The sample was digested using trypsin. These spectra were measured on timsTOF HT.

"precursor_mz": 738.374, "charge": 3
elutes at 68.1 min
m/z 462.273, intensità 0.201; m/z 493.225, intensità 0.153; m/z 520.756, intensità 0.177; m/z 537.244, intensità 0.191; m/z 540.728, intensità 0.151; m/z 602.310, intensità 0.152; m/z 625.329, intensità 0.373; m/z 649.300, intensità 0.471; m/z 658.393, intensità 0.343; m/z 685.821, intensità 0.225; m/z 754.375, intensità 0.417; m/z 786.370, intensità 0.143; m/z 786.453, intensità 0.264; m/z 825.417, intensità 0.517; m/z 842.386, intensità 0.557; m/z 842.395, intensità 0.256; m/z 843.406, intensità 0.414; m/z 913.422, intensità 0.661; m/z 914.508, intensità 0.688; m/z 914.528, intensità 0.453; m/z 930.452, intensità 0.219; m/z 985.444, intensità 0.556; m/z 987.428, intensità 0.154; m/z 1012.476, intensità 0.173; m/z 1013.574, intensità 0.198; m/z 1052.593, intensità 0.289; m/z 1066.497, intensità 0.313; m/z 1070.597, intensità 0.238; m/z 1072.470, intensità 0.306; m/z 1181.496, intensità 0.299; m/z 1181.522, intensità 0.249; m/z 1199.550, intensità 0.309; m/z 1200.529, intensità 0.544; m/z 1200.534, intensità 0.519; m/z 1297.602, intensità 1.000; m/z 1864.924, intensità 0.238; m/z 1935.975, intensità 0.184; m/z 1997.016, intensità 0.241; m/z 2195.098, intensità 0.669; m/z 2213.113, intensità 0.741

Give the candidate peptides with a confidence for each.
  MKVTVVGAGAVGASC(cam)AEYIAMK | 0.99

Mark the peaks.
462.273 = y4, 493.225 = y8(2+), 625.329 = y5, 658.393 = b6, 685.821 = y13(2+), 754.375 = y6, 786.370 = b17-17(2+), 786.453 = b8, 825.417 = y7, 914.508 = b10, 985.444 = y8, 1013.574 = b11, 1052.593 = b12-18, 1070.597 = b12, 1072.470 = y9, 1200.534 = y11, 1864.924 = b19, 1935.975 = b20, 2213.113 = prec

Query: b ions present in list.
b6, b8, b10, b11, b12, b19 and b20.

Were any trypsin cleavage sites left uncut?
Yes, 1: after K2.

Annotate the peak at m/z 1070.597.
The peak at m/z 1070.597 is assigned to b12, which represents the first 12 residues (MKVTVVGAGAVG), charge 1+.